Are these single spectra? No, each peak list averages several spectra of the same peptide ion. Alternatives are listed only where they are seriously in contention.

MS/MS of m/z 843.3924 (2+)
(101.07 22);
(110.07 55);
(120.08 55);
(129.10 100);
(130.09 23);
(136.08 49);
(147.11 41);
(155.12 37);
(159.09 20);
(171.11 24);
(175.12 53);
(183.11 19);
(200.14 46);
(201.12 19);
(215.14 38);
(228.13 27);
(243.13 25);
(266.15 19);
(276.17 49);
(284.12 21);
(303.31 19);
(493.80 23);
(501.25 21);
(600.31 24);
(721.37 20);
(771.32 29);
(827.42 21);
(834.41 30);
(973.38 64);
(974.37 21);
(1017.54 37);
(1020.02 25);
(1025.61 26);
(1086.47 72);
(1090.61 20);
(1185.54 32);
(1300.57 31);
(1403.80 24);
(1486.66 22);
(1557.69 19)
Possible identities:
#1 KAWDVLSDFC[Carbamidomethyl]SAMR 0.99
Elemental formula: C73H112N20O22S2
Residues the ladder does not order: S7-D8, F9-M13
Matched peaks:
(101.07 22) = ?;
(110.07 55) = ?;
(120.08 55) = F immonium;
(129.10 100) = ?;
(130.09 23) = ?;
(136.08 49) = ?;
(147.11 41) = ?;
(155.12 37) = ?;
(159.09 20) = W immonium;
(171.11 24) = ?;
(175.12 53) = y(1);
(183.11 19) = b(2)-NH3;
(200.14 46) = b(2);
(201.12 19) = internal-LS;
(215.14 38) = ?;
(228.13 27) = ?;
(243.13 25) = ?;
(266.15 19) = ?;
(276.17 49) = ?;
(284.12 21) = ?;
(303.31 19) = ?;
(493.80 23) = ?;
(501.25 21) = b(4);
(600.31 24) = b(5);
(721.37 20) = ?;
(771.32 29) = y(6);
(827.42 21) = ?;
(834.41 30) = ?;
(973.38 64) = y(8);
(974.37 21) = y(8) isotope;
(1017.54 37) = ?;
(1020.02 25) = ?;
(1025.61 26) = ?;
(1086.47 72) = y(9);
(1090.61 20) = ?;
(1185.54 32) = y(10);
(1300.57 31) = y(11);
(1403.80 24) = ?;
(1486.66 22) = y(12);
(1557.69 19) = y(13)

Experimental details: Sample organism: Escherichia coli. MS2 fragmentation method: HCD.